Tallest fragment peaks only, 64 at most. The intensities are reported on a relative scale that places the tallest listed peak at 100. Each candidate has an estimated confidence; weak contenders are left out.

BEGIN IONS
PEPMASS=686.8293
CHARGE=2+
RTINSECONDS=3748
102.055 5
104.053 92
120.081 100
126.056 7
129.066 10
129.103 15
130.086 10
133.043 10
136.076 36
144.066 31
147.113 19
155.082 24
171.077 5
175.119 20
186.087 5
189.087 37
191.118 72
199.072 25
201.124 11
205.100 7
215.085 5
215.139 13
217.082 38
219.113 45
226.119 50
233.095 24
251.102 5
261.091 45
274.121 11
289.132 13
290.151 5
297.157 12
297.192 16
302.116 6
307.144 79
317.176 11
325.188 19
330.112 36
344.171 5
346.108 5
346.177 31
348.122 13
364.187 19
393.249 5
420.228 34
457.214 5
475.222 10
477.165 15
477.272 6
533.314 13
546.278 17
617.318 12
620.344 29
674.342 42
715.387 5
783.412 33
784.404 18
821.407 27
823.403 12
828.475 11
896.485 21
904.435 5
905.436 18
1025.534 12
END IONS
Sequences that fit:
* DTMEIYSLLC(cam)K [99%]
PTMs: carbamidomethylation on C10
Chemical formula: C59H97N13O20S2
Precursor error: +1.9 ppm
Matched intensity: 46%
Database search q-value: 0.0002
Protein: DNA-binding protein/PTS system, IIA component (TPE_1663, S5ZV71)
Order not fixed by the main ion series: D1-T2
Assigned peaks: immonium E 102.06; immonium M 104.05; y1-H2O 129.10; y1-NH3 130.09; immonium C(cam) 133.04; immonium Y 136.08; y1 147.11; a2 189.09; b2-H2O 199.07; b2 217.08; y2-H2O 289.13; y2 307.14; b3-H2O 330.11; internal-IYS-H2O 346.18; b3 348.12; internal-IYS 364.19; y3 420.23; internal-TMEI 475.22; b4 477.17; internal-IYSL 477.27; y4 533.31; y5 620.34; y6 783.41; y7 896.49; y8 1025.53

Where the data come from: Experimental condition: organism: Treponema pedis; material: cell pellet. enzyme=trypsin. Tandem mass spectra were obtained on Q Exactive.